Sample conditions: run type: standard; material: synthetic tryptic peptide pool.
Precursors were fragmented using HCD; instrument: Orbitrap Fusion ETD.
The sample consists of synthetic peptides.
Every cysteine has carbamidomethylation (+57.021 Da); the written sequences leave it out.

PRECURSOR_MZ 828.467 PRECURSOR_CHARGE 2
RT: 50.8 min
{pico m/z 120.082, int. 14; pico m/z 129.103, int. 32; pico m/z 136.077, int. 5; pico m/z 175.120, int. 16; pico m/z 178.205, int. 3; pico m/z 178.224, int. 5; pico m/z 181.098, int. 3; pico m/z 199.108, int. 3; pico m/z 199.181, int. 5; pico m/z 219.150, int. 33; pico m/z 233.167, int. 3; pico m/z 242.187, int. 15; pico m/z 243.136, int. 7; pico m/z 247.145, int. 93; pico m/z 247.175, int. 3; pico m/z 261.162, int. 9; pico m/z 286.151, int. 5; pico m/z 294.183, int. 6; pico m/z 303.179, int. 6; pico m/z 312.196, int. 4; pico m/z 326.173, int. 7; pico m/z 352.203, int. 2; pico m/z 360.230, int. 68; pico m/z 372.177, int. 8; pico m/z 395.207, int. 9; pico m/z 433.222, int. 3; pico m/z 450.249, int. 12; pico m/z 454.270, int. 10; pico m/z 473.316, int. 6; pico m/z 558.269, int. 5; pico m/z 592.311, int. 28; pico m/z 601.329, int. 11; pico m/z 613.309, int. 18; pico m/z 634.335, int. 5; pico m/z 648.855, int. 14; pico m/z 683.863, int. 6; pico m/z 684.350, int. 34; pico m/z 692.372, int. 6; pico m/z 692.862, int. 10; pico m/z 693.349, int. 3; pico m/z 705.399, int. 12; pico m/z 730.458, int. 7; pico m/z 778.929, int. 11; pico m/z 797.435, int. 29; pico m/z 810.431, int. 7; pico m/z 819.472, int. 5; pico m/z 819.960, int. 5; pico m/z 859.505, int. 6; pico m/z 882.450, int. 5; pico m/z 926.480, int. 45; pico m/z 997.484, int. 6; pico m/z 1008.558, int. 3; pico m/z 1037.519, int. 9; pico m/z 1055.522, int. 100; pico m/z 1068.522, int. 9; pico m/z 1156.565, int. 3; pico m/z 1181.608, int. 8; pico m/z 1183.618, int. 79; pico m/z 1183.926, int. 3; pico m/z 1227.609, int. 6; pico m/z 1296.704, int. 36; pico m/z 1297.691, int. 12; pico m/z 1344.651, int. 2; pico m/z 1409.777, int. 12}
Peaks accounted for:
y1: 175.12
y2: 303.18
y3: 450.25
y4: 613.31
y5: 684.35
y6: 797.44
y7: 926.48
y8: 1055.52
y9: 1183.62
y9²⁺: 592.31
y10: 1296.70
y10²⁺: 648.86
y11: 1409.78
y11²⁺: 705.40
y12²⁺: 778.93
b2: 247.15
b3: 360.23
b4: 473.32
b6: 730.46
b7: 859.51
y2-NH3: 286.15
y3-NH3: 433.22
y8-H2O: 1037.52
a2: 219.15
precursor-NH3²⁺: 819.96
FL-CO internal: 233.17
LK internal: 242.19
EL internal: 243.14
FL internal: 261.16
EEL internal: 372.18
immonium F: 120.08
immonium Y: 136.08
y10+i: 1297.69
Best match: VFLLKEELAYFQR
Estimated probability: 0.99
Runners-up: none found
Formula: C80H122N18O20 | Intensity explained: 80% | Measured neutral mass: 1654.919 Da